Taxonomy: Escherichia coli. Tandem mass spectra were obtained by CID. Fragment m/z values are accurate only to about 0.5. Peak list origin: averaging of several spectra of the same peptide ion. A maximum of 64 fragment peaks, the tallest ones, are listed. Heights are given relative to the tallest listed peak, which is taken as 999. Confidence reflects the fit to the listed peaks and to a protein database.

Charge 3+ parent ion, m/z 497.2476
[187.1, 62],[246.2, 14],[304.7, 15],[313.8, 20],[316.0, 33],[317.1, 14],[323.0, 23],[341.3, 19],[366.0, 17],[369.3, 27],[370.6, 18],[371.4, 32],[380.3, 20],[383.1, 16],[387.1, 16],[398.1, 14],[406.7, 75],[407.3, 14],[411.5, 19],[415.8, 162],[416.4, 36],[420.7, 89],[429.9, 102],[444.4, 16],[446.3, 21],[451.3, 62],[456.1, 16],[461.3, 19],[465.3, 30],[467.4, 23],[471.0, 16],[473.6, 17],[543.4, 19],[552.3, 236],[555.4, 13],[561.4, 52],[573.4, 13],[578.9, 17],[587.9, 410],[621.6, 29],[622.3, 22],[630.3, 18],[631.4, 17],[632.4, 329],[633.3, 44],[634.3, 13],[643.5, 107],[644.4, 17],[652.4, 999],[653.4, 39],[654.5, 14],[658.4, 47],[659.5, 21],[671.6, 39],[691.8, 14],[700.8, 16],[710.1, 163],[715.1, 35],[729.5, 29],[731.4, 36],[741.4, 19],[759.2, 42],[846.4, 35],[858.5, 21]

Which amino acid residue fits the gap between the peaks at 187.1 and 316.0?
The two peaks differ by 128.9; this matches glutamate (E), residue mass 129.0.

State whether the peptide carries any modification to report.
No reportable modification.

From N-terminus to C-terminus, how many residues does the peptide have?
13 residues long.

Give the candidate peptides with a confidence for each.
ADEATRDVADWLK
P(correct): 0.99
Other candidates: -

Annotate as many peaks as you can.
b2 187.1
b3 316.0
b7(2+) 380.3
b8-H2O(2+) 420.7
b8(2+) 429.9
y3 446.3
b9(2+) 465.3
y9(2+) 552.3
y4 561.4
y10(2+) 587.9
y5 632.4
y5 iso1 633.3
y11-H2O(2+) 643.5
y11(2+) 652.4
y12(2+) 710.1
y6 731.4
b7 759.2
y7 846.4
b8 858.5

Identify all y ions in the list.
y3, y4, y5, y6, y7, y9, y10, y11 and y12.